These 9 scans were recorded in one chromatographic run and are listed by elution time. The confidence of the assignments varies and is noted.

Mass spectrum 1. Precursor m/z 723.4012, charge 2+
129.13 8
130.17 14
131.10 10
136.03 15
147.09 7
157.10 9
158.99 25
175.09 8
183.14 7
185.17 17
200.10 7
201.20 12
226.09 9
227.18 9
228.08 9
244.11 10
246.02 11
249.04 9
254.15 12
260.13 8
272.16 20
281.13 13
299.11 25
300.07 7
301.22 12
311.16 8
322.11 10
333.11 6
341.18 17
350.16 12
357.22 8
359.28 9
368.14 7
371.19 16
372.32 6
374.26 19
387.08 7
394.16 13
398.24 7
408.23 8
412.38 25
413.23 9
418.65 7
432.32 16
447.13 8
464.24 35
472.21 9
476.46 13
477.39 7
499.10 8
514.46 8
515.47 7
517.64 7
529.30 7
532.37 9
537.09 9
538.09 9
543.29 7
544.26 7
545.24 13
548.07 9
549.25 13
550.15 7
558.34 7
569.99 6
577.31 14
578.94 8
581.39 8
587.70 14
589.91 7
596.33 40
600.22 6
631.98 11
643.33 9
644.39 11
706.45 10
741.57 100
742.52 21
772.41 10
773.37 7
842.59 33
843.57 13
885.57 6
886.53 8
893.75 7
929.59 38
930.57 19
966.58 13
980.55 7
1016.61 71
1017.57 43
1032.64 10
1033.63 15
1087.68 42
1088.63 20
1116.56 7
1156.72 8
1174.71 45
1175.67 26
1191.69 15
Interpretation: SALSASSTPVIGTVR, probability 0.99
Modifications: none | Matched intensity: 45% | Backbone bonds with an ion: 9 of 14 | Observed mass: 1444.788 Da
Explained peaks: 175.09 [y1 +R] | 432.32 [y4 +GTV] | 741.57 [y7 +PVI] | 842.59 [y8 +T] | 929.59 [y9 +S] | 1016.61 [y10 +S] | 1087.68 [y11 +A] | 1174.71 [y12 +S] | 158.99 [b2 +SA] | 272.16 [b3 +L] | 359.28 [b4 +S] | 157.10 [y1-H2O] | 1156.72 [y12-H2O] | 254.15 [b3-H2O] | 341.18 [b4-H2O] | 412.38 [b5-H2O] | 644.39 [y6 or y13^2] | 413.23 [b5-H2O iso1] | 742.52 [y7 iso1] | 843.57 [y8 iso1] | 930.57 [y9 iso1] | 1017.57 [y10 iso1] | 1088.63 [y11 iso1] | 1175.67 [y12 iso1]

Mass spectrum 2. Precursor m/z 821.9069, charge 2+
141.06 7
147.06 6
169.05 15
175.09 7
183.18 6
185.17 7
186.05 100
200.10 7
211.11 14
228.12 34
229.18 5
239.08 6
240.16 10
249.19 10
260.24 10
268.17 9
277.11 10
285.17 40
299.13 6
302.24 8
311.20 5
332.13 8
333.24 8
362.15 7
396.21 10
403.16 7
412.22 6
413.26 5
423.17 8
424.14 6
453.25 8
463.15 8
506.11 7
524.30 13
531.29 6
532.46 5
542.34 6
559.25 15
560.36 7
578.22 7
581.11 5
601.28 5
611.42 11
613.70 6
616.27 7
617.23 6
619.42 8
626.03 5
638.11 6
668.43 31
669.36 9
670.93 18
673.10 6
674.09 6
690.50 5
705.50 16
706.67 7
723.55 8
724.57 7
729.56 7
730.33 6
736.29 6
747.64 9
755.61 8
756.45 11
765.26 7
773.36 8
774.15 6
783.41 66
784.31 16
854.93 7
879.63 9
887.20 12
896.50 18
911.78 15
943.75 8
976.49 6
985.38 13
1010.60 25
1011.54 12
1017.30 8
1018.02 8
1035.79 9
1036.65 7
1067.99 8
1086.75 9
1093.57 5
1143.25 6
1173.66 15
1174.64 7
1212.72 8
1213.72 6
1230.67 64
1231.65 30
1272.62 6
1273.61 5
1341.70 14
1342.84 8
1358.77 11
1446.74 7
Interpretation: ANVQGYNIN(+0.98)GSTYLK, probability 0.98
Modifications: deamidation on N9 | Matched intensity: 50% | Backbone bonds with an ion: 12 of 14 | Observed mass: 1641.799 Da
Explained peaks: 147.06 [y1 +K] | 260.24 [y2 +L] | 524.30 [y4 +TY] | 611.42 [y5 +S] | 668.43 [y6 +G] | 783.41 [y7 +N(+0.98)] | 896.50 [y8 +I] | 1010.60 [y9 +N] | 1173.66 [y10 +Y] | 1230.67 [y11 +G] | 1358.77 [y12 +Q] | 186.05 [b2 +AN] | 285.17 [b3 +V] | 413.26 [b4 +Q] | 1212.72 [y11-H2O] | 1341.70 [y12-NH3] | 670.93 [y12-H2O^2] | 169.05 [b2-NH3] | 268.17 [b3-NH3] | 396.21 [b4-NH3] | 453.25 [b5-NH3] | 616.27 [b6-NH3] | 669.36 [y6 iso1] | 784.31 [y7 iso1] | 1011.54 [y9 iso1] | 1174.64 [y10 iso1] | 1231.65 [y11 iso1] | 1342.84 [y12-NH3 iso1]

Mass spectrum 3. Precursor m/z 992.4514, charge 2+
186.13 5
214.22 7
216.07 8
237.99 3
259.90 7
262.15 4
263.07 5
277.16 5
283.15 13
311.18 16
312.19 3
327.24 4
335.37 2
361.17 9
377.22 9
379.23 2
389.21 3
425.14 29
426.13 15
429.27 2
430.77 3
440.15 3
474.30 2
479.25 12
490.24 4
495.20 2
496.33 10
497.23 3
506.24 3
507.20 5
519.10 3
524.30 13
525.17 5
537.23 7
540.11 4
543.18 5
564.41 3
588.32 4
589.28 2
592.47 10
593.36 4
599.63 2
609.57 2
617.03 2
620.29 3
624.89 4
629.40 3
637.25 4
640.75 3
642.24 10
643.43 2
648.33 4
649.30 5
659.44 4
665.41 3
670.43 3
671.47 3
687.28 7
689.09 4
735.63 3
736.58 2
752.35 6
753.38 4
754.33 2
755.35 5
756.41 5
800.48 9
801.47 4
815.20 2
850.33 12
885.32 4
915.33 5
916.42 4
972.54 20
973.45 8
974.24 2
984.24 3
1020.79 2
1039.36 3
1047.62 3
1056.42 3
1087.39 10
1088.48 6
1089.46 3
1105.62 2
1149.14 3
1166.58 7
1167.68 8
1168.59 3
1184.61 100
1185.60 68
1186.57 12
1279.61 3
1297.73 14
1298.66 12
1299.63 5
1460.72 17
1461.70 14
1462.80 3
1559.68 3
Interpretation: YFNVYLPN(+0.98)GYSQSDTSK, probability 0.75; or YFNVYLPNGYSQ(+0.98)SDTSK, probability 0.05
Observed mass: 1982.888 Da
Explained peaks, taking the likeliest candidate: 335.37 [y3 +TSK] | 537.23 [y5 +SD] | 665.41 [y6 +Q] | 752.35 [y7 +S] | 972.54 [y9 +GY] | 1087.39 [y10 +N(+0.98)] | 1184.61 [y11 +P] | 1297.73 [y12 +L] | 1460.72 [y13 +Y] | 311.18 [b2 +YF] | 425.14 [b3 +N] | 524.30 [b4 +V] | 687.28 [b5 +Y] | 800.48 [b6 +L] | 648.33 [y6-NH3] | 1166.58 [y11-H2O] | 1279.61 [y12-H2O] | 506.24 [b4-H2O] | 507.20 [b4-NH3] | 670.43 [b5-NH3] | 283.15 [a2] | 496.33 [a4] | 659.44 [a5] | 525.17 [b4 iso1] | 753.38 [y7 iso1] | 801.47 [b6 iso1] | 973.45 [y9 iso1] | 1088.48 [y10 iso1] | 1185.60 [y11 iso1] | 1298.66 [y12 iso1] | 1461.70 [y13 iso1]

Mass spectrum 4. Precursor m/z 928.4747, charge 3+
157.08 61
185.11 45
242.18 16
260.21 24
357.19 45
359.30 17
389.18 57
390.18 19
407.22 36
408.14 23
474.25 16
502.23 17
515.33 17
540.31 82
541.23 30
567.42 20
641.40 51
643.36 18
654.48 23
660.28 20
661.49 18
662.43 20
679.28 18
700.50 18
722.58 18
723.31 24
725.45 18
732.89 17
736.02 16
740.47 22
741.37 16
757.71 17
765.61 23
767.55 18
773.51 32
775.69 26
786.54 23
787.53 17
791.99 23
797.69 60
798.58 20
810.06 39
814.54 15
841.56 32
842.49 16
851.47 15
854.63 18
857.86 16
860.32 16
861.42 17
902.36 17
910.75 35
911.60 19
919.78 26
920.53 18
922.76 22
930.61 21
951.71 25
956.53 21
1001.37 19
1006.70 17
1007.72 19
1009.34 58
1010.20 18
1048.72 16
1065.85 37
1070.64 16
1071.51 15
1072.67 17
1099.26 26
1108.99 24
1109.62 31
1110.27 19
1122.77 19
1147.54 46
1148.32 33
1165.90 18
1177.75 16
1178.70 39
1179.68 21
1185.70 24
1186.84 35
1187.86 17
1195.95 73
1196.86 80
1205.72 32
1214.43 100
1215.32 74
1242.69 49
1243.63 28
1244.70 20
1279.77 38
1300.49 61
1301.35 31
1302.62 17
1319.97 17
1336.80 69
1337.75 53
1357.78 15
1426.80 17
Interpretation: AIGDPLSIDTKFVALGDNDTVTPAAD(-18.01)GK, probability 0.60; or AIGDPLSIDTKFVALGDNDTVT(-18.01)PAADGK, probability 0.15
Observed mass: 2782.402 Da
Explained peaks, taking the likeliest candidate: 540.31 [y6] | 641.40 [y7 +T] | 740.47 [y8 +V] | 841.56 [y9 +T] | 956.53 [y10 +D] | 1070.64 [y11 +N] | 1185.70 [y12 +D] | 1426.80 [y15 +ALG] | 951.71 [y19^2] | 1009.34 [y20^2 +D] | 1065.85 [y21^2 +I] | 1108.99 [y22^2 +S] | 1165.90 [y23^2 +L] | 1214.43 [y24^2 +P] | 810.06 [y24^3] | 1300.49 [y26^2 +GD] | 185.11 [b2 +AI] | 242.18 [b3 +G] | 357.19 [b4 +D] | 567.42 [b6 +PL] | 654.48 [b7 +S] | 767.55 [b8 +I] | 1357.78 [b13] | 1122.77 [b22^2] | 157.08 [a2] | 922.76 [precursor-H2O^3] | 541.23 [y6 iso1] | 842.49 [y9 iso1]

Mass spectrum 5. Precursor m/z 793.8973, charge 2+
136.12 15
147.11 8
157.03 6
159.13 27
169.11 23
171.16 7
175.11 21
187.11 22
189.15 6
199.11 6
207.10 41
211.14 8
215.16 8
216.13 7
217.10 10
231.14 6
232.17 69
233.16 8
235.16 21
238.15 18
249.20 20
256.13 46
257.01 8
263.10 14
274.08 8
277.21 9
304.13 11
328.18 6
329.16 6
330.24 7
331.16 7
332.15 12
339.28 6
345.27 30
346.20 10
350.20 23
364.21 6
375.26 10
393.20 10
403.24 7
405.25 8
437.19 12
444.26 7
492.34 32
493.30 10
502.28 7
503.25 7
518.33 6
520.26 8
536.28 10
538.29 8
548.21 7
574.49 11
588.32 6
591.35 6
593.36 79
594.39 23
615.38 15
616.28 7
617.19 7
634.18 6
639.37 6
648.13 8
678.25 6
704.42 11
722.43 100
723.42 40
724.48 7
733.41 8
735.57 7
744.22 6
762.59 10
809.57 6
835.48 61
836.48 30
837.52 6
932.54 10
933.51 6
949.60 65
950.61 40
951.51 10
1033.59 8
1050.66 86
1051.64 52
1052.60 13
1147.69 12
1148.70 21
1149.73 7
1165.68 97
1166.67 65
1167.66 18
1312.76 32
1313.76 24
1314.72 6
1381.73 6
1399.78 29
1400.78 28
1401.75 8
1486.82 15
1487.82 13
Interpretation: VSSFDTNLETFIGR with an M+1 precursor, probability 0.99
Modifications: none | Matched intensity: 71% | Backbone bonds with an ion: 13 of 13 | Observed mass: 1585.780 Da (M+1 peak)
Explained peaks: 175.11 [y1 +R] | 232.17 [y2 +G] | 345.27 [y3 +I] | 492.34 [y4 +F] | 593.36 [y5 +T] | 722.43 [y6 +E] | 835.48 [y7 +L] | 949.60 [y8 +N] | 1050.66 [y9 +T] | 1165.68 [y10 +D] | 1312.76 [y11 +F] | 1399.78 [y12 +S] | 1486.82 [y13 +S] | 187.11 [b2 +VS] | 274.08 [b3 +S] | 536.28 [b5 +FD] | 215.16 [y2-NH3] | 328.18 [y3-NH3] | 704.42 [y6-H2O] | 932.54 [y8-NH3] | 1033.59 [y9-NH3] | 1147.69 [y10-H2O] | 1148.70 [y10-NH3] | 574.49 [y10-H2O^2] | 1381.73 [y12-H2O] | 169.11 [b2-H2O] | 256.13 [b3-H2O] | 403.24 [b4-H2O] | 518.33 [b5-H2O] | 733.41 [b7-H2O] | 159.13 [a2] | 393.20 [a4] | 493.30 [y4 iso1] | 594.39 [y5 iso1] | 723.42 [y6 iso1] | 836.48 [y7 iso1] | 933.51 [y8-NH3 iso1] | 950.61 [y8 iso1] | 1051.64 [y9 iso1] | 1149.73 [y10-NH3 iso1] | 1166.67 [y10 iso1] | 1313.76 [y11 iso1] | 1400.78 [y12 iso1] | 1487.82 [y13 iso1]

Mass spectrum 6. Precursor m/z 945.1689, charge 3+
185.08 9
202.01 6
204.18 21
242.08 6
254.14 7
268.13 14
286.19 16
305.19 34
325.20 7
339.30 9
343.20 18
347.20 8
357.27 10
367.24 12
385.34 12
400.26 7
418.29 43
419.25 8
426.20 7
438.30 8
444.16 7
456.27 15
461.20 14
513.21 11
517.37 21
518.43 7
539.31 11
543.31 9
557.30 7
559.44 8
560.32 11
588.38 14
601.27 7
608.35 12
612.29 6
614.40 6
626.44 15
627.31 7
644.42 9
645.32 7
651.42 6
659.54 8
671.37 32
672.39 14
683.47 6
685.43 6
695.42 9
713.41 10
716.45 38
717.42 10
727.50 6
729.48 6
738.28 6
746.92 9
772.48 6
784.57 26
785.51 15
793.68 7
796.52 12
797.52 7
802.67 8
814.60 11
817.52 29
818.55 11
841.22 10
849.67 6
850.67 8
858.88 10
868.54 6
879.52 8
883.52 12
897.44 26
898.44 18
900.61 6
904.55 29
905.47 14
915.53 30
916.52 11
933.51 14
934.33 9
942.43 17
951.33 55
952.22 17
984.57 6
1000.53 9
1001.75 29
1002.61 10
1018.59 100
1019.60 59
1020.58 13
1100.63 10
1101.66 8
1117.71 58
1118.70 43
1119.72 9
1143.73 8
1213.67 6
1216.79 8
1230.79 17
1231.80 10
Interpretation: IATVATSSTTPINW(+31.99)QLVNSTGAAVLTGK, probability 0.75
Observed mass: 2832.485 Da
Explained peaks: 204.18 [y2 +GK] | 305.19 [y3 +T] | 418.29 [y4 +L] | 517.37 [y5 +V] | 588.38 [y6 +A] | 659.54 [y7 +A] | 716.45 [y8 +G] | 817.52 [y9 +T] | 904.55 [y10 +S] | 1018.59 [y11 +N] | 1117.71 [y12 +V] | 559.44 [y12^2] | 1230.79 [y13 +L] | 951.33 [y18^2] | 1001.75 [y19^2 +T] | 185.08 [b2 +IA] | 286.19 [b3 +T] | 385.34 [b4 +V] | 456.27 [b5 +A] | 557.30 [b6 +T] | 644.42 [b7 +S] | 933.51 [b10 +STT] | 1143.73 [b12 +PI] | 802.67 [b15^2 +NW(+31.99)Q] | 858.88 [b16^2 +L] | 400.26 [y4-H2O] | 1100.63 [y12-NH3] | 1213.67 [y13-NH3] | 367.24 [b4-H2O] | 438.30 [b5-H2O] | 539.31 [b6-H2O] | 626.44 [b7-H2O] | 713.41 [b8-H2O] | 915.53 [b10-H2O] | 729.48 [b14-H2O^2] | 419.25 [y4 iso1] | 518.43 [y5 iso1] | 627.31 [b7-H2O iso1] | 717.42 [y8 iso1] | 818.55 [y9 iso1] | 905.47 [y10 iso1] | 916.52 [b10-H2O iso1] | 934.33 [b10 iso1] | 1019.60 [y11 iso1] | 1101.66 [y12-NH3 iso1] | 1118.70 [y12 iso1] | 1231.80 [y13 iso1]

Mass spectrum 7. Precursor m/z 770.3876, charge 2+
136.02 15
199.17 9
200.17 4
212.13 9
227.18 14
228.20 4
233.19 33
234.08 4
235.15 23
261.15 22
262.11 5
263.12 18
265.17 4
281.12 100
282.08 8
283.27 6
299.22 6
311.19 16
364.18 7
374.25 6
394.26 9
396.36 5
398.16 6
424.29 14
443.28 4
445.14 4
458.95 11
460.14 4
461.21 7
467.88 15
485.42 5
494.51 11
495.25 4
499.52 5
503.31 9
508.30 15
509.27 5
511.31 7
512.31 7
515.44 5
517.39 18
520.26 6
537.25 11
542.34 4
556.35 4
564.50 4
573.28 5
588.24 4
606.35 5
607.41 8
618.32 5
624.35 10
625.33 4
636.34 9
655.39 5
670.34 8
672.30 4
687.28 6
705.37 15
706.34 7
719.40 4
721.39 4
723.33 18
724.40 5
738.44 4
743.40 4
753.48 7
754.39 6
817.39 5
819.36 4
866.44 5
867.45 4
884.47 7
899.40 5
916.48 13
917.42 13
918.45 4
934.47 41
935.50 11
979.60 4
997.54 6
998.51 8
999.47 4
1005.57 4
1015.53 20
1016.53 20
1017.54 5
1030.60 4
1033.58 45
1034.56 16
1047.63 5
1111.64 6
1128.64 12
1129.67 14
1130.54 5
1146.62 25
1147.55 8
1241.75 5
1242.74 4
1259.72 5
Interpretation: VYTGTNSPNVLLFD, probability 0.99
Modifications: none | Matched intensity: 44% | Backbone bonds with an ion: 8 of 13 | Observed mass: 1538.761 Da
Explained peaks: 281.12 [y2 +FD] | 394.26 [y3 +L] | 606.35 [y5 +VL] | 817.39 [y7 +PN] | 263.12 [b2 +VY] | 364.18 [b3 +T] | 636.34 [b6 +GTN] | 723.33 [b7 +S] | 934.47 [b9 +PN] | 1033.58 [b10 +V] | 1146.62 [b11 +L] | 618.32 [b6-H2O] | 705.37 [b7-H2O] | 916.48 [b9-H2O] | 1015.53 [b10-H2O] | 1128.64 [b11-H2O] | 1241.75 [b12-H2O] | 235.15 [a2] | 1005.57 [a10] | 136.02 [imm Y] | 724.40 [b7 iso1] | 935.50 [b9 iso1] | 1034.56 [b10 iso1] | 1147.55 [b11 iso1]

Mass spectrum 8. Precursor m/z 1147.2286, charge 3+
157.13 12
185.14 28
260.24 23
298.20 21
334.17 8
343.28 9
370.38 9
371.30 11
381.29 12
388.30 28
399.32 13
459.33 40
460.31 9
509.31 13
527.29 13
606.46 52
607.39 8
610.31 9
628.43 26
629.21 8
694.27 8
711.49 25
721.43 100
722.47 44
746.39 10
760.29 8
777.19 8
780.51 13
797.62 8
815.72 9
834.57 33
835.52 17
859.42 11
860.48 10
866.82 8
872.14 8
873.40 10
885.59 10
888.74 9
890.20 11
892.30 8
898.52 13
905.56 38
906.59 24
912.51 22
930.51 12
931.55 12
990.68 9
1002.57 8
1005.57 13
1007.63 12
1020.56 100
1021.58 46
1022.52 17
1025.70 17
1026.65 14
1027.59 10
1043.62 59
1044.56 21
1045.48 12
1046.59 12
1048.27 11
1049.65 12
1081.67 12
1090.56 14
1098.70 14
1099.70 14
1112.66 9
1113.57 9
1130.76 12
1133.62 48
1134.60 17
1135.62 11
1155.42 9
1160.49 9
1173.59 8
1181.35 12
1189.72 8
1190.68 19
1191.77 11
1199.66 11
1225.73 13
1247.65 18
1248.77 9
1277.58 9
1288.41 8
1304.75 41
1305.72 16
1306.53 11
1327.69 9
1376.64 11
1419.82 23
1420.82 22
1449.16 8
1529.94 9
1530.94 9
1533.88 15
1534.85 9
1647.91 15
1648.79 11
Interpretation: AILTQTTSNISLTNADM(+15.99)NNDGNIDAIDFAQLK with an M+1 precursor, probability 0.95
Modifications: oxidation on M17 | Matched intensity: 69% | Backbone bonds with an ion: 25 of 31 | Observed mass: 3438.664 Da (M+1 peak)
Explained peaks: 260.24 [y2 +LK] | 388.30 [y3 +Q] | 459.33 [y4 +A] | 606.46 [y5 +F] | 721.43 [y6 +D] | 834.57 [y7 +I] | 905.56 [y8 +A] | 1020.56 [y9 +D] | 1133.62 [y10 +I] | 1247.65 [y11 +N] | 1304.75 [y12 +G] | 1419.82 [y13 +D] | 1533.88 [y14 +N] | 1647.91 [y15 +N] | 1048.27 [y19^2] | 1098.70 [y20^2 +T] | 1155.42 [y21^2 +L] | 185.14 [b2 +AI] | 298.20 [b3 +L] | 399.32 [b4 +T] | 527.29 [b5 +Q] | 628.43 [b6 +T] | 930.51 [b9 +TSN] | 1043.62 [b10 +I] | 1130.76 [b11 +S] | 1529.94 [b15] | 1002.57 [y9-H2O] | 381.29 [b4-H2O] | 509.31 [b5-H2O] | 711.49 [b7-H2O] | 912.51 [b9-H2O] | 1112.66 [b11-H2O] | 1113.57 [b11-NH3] | 1225.73 [b12-H2O] | 157.13 [a2] | 371.30 [y3-NH3 or a4] | 460.31 [y4 iso1] | 607.39 [y5 iso1] | 722.47 [y6 iso1] | 835.52 [y7 iso1] | 906.59 [y8 iso1] | 1021.58 [y9 iso1] | 1044.56 [b10 iso1] | 1134.60 [y10 iso1] | 1248.77 [y11 iso1] | 1305.72 [y12 iso1] | 1420.82 [y13 iso1] | 1530.94 [b15 iso1] | 1534.85 [y14 iso1] | 1648.79 [y15 iso1]

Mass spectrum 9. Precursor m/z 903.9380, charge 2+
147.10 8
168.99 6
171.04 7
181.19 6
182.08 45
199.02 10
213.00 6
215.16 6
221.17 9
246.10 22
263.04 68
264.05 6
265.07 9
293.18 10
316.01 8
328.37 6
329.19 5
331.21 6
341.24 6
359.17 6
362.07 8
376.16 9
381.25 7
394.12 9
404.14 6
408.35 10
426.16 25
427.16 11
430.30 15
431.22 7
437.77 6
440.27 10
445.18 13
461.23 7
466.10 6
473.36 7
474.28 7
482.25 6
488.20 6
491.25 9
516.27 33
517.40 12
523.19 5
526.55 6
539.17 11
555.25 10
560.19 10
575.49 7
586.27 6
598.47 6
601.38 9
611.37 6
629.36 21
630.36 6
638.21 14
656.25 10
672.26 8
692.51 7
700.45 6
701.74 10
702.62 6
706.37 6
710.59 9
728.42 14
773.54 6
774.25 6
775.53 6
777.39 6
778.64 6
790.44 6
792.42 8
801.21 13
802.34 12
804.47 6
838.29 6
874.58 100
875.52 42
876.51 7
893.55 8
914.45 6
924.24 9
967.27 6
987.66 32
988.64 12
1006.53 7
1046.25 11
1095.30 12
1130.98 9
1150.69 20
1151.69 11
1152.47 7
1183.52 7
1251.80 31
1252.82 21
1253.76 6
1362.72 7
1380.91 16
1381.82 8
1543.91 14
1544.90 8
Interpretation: DM(+15.99)YETYLPAFEALVK with an M+1 precursor, probability 0.99
Modifications: oxidation on M2 | Matched intensity: 47% | Backbone bonds with an ion: 12 of 14 | Observed mass: 1805.861 Da (M+1 peak)
Explained peaks: 147.10 [y1 +K] | 246.10 [y2 +V] | 359.17 [y3 +L] | 430.30 [y4 +A] | 706.37 [y6 +FE] | 777.39 [y7 +A] | 874.58 [y8 +P] | 437.77 [y8^2] | 987.66 [y9 +L] | 1150.69 [y10 +Y] | 1251.80 [y11 +T] | 1380.91 [y12 +E] | 1543.91 [y13 +Y] | 263.04 [b2 +DM(+15.99)] | 426.16 [b3 +Y] | 555.25 [b4 +E] | 656.25 [b5 +T] | 341.24 [y3-H2O] | 1362.72 [y12-H2O] | 408.35 [b3-H2O] | 638.21 [b5-H2O] | 801.21 [b6-H2O] | 914.45 [b7-H2O] | 875.52 [y8 iso1] | 988.64 [y9 iso1] | 1151.69 [y10 iso1] | 1252.82 [y11 iso1] | 1381.82 [y12 iso1] | 1544.90 [y13 iso1]

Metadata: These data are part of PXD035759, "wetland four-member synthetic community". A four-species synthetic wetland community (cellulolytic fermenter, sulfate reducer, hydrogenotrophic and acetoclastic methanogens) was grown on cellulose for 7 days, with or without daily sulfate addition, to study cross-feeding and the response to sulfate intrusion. Sample details: organism: Ruminiclostridium cellulolyticum + Desulfovibrio vulgaris + Methanospirillum hungatei + Methanosaeta concilii; strain: H10 + Hildenborough + JF-1 + GP6; material: cells (quad-culture cell pellet); medium: modified VM medium with 10 g/L cellulose. Proteins were proteolysed with trypsin. MS2 spectra: HCD, acquired on LTQ Orbitrap Elite. Expect fragment mass errors of up to 0.5 m/z.